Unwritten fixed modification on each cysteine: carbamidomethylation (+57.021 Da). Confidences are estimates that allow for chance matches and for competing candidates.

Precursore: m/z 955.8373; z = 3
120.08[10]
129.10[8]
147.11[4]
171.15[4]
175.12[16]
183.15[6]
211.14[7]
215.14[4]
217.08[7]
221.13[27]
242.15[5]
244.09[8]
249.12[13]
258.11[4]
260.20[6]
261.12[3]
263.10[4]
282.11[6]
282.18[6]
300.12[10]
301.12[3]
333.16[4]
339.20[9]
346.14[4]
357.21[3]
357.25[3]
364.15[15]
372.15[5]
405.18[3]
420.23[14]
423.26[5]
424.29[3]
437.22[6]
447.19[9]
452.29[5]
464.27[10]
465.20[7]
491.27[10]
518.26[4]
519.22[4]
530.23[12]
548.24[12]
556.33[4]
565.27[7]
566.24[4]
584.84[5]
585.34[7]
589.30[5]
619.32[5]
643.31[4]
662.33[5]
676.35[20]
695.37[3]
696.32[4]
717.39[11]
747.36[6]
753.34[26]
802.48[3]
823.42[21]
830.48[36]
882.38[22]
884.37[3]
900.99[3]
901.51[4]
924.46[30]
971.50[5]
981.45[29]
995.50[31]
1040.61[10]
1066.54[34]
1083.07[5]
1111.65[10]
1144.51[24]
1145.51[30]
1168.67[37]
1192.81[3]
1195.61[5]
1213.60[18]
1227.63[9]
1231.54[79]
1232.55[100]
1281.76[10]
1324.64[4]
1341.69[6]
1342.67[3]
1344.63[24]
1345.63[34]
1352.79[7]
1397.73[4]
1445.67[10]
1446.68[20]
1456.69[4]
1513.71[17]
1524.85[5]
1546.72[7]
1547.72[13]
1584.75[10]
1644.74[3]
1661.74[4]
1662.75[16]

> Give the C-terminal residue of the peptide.
Residue: lysine (K).

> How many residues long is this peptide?
Length: 28 residues.

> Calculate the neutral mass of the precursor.
It is 2864.490 Da, since (m/z − 1.00728) × 3 gives that value.

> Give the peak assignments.
m/z 120.08: F immonium
m/z 129.10: y1-H2O
m/z 147.11: y1
m/z 242.15: int(IAG)
m/z 244.09: int(AGD)
m/z 258.11: int(GAE)
m/z 260.20: y2
m/z 282.18: int(PIA)
m/z 301.12: int(GDQ)
m/z 333.16: int(FGQ)
m/z 339.20: int(PIAG)
m/z 372.15: int(AGDQ)
m/z 405.18: int(FGAE)
m/z 420.23: y3
m/z 452.29: int(PIAGI)
m/z 464.27: b9(2+)
m/z 491.27: y4
m/z 556.33: b11(2+)
m/z 584.84: b12(2+)
m/z 585.34: b12(2+) iso1
m/z 619.32: y5
m/z 662.33: y12-H2O(2+)
m/z 676.35: y6
m/z 717.39: b7
m/z 802.48: a8
m/z 823.42: y7
m/z 830.48: b8
m/z 924.46: y8
m/z 995.50: y9
m/z 1040.61: b10
m/z 1066.54: y10
m/z 1111.65: b11
m/z 1168.67: b12
m/z 1213.60: y11
m/z 1281.76: b13
m/z 1324.64: y12-NH3
m/z 1352.79: b14
m/z 1456.69: y13
m/z 1513.71: y14
m/z 1524.85: b16
m/z 1584.75: y15

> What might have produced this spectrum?
KALFGAEIPIAGIAGDQFAATFGQACLK - 0.99

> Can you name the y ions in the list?
y1, y2, y3, y4, y5, y6, y7, y8, y9, y10, y11, y13, y14 and y15.

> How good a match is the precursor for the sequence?
The theoretical value, m/z 955.8371, yields a relative error of +0.2 ppm.

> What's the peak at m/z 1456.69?
m/z 1456.69 = y13; the last 13 residues (DQFAATFGQACLK), charge 1+.